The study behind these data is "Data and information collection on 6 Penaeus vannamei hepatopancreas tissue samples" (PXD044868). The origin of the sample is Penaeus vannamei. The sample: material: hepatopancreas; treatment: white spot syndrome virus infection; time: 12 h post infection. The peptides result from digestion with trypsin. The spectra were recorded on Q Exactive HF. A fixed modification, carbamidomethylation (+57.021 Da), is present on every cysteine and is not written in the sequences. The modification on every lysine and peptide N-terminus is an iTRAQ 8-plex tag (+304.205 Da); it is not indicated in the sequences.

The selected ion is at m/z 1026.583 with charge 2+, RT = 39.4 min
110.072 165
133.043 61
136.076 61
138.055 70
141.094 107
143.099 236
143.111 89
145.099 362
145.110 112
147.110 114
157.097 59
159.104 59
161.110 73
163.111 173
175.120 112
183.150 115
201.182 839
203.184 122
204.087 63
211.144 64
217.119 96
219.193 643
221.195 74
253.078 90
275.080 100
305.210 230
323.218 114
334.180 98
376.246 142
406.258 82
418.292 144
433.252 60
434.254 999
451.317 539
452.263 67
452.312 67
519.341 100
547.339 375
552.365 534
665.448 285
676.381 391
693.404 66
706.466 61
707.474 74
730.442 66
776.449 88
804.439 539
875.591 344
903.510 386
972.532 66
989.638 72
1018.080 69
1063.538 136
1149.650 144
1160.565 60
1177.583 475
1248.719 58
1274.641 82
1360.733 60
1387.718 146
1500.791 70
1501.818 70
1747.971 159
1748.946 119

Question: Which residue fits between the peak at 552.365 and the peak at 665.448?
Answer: The match is leucine or isoleucine (L/I): gap 113.083, residue mass 113.084.

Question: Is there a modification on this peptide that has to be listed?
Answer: None to report.

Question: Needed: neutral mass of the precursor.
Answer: Computed: 2051.151 Da. Method: (m/z − 1.00728) × 2.

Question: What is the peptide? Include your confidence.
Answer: EIEQVCNPIITK
Estimated confidence: very strong, 99%

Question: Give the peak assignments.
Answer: y_1 (451.32), y_2 (552.37), y_3 (665.45), y_5 (875.59), y_6 (989.64), y_7 (1149.65), y_8 (1248.72), b_1 (434.25), b_2 (547.34), b_3 (676.38), b_4 (804.44), b_5 (903.51), b_6 (1063.54), b_7 (1177.58), b_8 (1274.64), b_9 (1387.72), b_10 (1500.79), b_7-NH3 (1160.57), a_1 (406.26), a_2 (519.34), a_4 (776.45), prec-NH3++ (1018.08), PI-CO internal (183.15), PI internal (211.14), CN internal (275.08), C(cam) immonium (133.04), whole tag (305.21)

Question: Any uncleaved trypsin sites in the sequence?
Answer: No missed sites.